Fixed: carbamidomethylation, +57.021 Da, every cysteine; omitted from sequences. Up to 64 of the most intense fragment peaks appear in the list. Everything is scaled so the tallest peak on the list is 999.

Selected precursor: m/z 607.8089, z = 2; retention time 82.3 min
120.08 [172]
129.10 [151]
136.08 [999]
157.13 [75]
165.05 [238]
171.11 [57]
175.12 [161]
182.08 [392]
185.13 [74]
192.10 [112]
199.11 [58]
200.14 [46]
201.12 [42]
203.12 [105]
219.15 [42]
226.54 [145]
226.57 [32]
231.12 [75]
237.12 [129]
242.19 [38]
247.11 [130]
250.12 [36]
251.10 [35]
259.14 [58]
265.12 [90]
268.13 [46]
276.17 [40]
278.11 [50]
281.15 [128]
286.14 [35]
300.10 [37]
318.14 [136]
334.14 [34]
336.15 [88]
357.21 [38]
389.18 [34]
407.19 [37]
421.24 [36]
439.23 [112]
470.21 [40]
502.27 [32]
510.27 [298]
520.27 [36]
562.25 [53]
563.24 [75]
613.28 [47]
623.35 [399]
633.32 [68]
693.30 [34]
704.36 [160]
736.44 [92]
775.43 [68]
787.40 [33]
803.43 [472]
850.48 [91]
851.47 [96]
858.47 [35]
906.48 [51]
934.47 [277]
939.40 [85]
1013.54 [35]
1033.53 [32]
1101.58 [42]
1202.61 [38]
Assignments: 182.08 [y1], 281.15 [y2], 242.19 [b2], 633.32 [b5], 704.36 [b6], 803.43 [b7], 934.47 [b8], 1033.53 [b9], 775.43 [a7], 906.48 [a8], 286.14 [internal DAV], 334.14 [internal FDA], 120.08 [F immonium], 136.08 [Y immonium]
Proposed peptide: KLEFDAVMVY [confident]
Mods: none
Molecular formula: C57H87N11O16S
Matched intensity: 42%
Termini: one end was not made by the enzyme

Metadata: Sample origin: Fervidobacterium pennivorans DSM 9078. Sample details: strain: DSM 9078; genome: CP003260. The protease here was trypsin. The instrument used was Orbitrap Exploris 480.